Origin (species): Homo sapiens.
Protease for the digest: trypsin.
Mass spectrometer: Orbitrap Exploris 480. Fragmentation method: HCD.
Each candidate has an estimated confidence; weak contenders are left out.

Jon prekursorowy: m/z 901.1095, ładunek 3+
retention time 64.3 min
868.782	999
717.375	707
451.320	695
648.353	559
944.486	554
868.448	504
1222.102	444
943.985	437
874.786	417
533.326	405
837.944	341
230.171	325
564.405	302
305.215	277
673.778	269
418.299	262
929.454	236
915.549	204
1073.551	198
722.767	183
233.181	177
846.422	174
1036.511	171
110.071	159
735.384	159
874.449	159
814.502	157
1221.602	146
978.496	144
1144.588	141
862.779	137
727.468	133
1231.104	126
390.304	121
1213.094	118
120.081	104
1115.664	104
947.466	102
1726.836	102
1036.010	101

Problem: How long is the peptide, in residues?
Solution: Peptide length = 17 residues.

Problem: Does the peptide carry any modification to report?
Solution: Yes. Modification entry: a TMTpro tag on the N-terminus, phosphorylation on S4, carbamidomethylation on C8 and a TMTpro tag on K17.

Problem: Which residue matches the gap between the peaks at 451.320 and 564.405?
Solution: The spacing of 113.085 matches leucine or isoleucine (L/I), whose residue mass is 113.084.

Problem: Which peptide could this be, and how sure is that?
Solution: (+304.21)-LDDS(+79.97)PDQC(+57.02)RDSITSYLK(+304.21) [near certain]

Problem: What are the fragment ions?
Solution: 451.320 y1; 564.405 y2; 727.468 y3; 814.502 y4; 915.549 y5; 1115.664 y7; 837.944 y11^2+; 943.985 y13^2+; 418.299 b1; 533.326 b2; 648.353 b3; 978.496 y14-98^2+; 1036.010 y15-98^2+; 717.375 b4-98; 929.454 b6-98; 390.304 a1; 868.448 p-98^3+; 305.215 cleaved tag; 868.782 p-98^3+ isotope; 944.486 y13^2+ isotope; 1036.511 y15-98^2+ isotope

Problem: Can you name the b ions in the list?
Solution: b1, b2 and b3.

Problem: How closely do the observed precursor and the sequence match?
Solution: By calculation the m/z is 901.1060, which means an error of +3.8 ppm.

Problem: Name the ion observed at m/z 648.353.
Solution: You are looking at b3 at m/z 648.353, which corresponds to the first 3 residues (LDD), charge 1+.